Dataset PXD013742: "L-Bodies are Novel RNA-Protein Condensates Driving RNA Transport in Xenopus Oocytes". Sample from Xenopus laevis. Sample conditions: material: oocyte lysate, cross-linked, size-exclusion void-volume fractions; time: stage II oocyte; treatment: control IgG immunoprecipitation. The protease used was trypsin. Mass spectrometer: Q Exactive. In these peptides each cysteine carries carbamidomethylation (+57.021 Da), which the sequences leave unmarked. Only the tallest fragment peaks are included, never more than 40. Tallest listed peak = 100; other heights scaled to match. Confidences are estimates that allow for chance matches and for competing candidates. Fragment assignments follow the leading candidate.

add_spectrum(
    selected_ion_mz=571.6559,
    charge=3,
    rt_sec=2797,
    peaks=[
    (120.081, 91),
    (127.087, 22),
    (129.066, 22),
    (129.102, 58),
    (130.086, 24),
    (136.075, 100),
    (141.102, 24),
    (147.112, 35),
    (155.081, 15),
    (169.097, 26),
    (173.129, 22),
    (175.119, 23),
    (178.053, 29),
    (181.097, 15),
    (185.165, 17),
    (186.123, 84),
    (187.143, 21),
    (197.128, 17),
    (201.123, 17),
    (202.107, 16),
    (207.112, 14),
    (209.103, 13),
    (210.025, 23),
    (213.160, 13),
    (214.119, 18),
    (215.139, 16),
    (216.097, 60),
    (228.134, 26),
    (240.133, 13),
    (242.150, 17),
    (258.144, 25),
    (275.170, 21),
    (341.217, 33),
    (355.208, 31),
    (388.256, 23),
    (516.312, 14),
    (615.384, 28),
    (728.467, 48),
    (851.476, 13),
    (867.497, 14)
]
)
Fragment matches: 147.112: y1+, 275.170: y2+, 388.256: y3+, 516.312: y4+, 615.384: y5+, 728.467: y6+, 216.097: b2+, 129.102: y1-H2O+, 130.086: y1-NH3+, 258.144: y2-NH3+, 341.217: internal LVQ
Suggested sequence: TNVTLENNVLVQLQK (99%)
Formula: C74H129N21O25
Bonds covered: 7 of 14
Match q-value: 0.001
Protein match: Fatty acid binding protein 4, adipocyte L homeolog (fabp4.L, Q5FWM7)
Residues: 84-98
Species: Xenopus laevis
Precursor neutral mass: 1711.946 Da